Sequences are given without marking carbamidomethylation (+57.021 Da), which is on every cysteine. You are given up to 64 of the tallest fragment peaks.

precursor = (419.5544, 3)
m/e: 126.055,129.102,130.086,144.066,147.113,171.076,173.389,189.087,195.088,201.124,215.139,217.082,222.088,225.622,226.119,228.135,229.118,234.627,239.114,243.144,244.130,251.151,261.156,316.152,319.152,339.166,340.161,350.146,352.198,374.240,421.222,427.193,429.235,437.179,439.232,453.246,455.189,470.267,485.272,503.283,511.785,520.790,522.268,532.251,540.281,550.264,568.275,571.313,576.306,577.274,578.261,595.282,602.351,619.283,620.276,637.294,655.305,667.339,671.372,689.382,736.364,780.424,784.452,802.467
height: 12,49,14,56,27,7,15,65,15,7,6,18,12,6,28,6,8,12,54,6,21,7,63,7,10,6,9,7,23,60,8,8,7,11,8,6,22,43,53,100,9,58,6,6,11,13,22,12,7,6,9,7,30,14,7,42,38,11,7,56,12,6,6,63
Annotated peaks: 129.102 y1-H2O; 130.086 y1-NH3; 147.113 y1; 189.087 a2; 201.124 internal LS; 217.082 b2; 228.135 internal LN; 229.118 internal VE; 239.114 internal TH; 243.144 y2-H2O; 244.130 y2-NH3; 251.151 internal HL; 261.156 y2; 316.152 internal SVE; 319.152 b6-H2O²⁺; 340.161 internal TTH; 352.198 internal THL; 374.240 y3; 427.193 a4; 429.235 internal LSVE; 437.179 b4-H2O; 439.232 internal THLS; 453.246 internal TTHL; 455.189 b4; 470.267 y8²⁺; 485.272 y4-H2O; 503.283 y4; 511.785 y9-H2O²⁺; 520.790 y9²⁺; 540.281 a5; 550.264 b5-H2O; 568.275 b5; 571.313 y10²⁺; 602.351 y5; 637.294 b6-H2O; 655.305 b6; 671.372 y6-H2O; 689.382 y6; 736.364 b7-H2O; 784.452 y7-H2O; 802.467 y7
Candidates, best first:
* DTTHLSVELNK - 99%
Molecular formula: C53H89N15O20
Monoisotopic mass: 1255.6408 Da
Bonds covered: 10 of 10
From protein: DsrE/DsrF-like family protein (FEAC_02130, A0A0D8FXH7)
Taxon: Ferrimicrobium acidiphilum

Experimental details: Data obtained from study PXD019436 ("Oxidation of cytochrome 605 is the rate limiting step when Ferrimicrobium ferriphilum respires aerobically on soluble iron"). Taxonomy: Ferrimicrobium acidiphilum DSM 19497. Sample details: run type: fraction series; strain: DSM 19497; material: cells; fraction: basic reverse phase fraction 05. Digested with trypsin. Note that the data were acquired on Orbitrap Fusion with HCD fragmentation.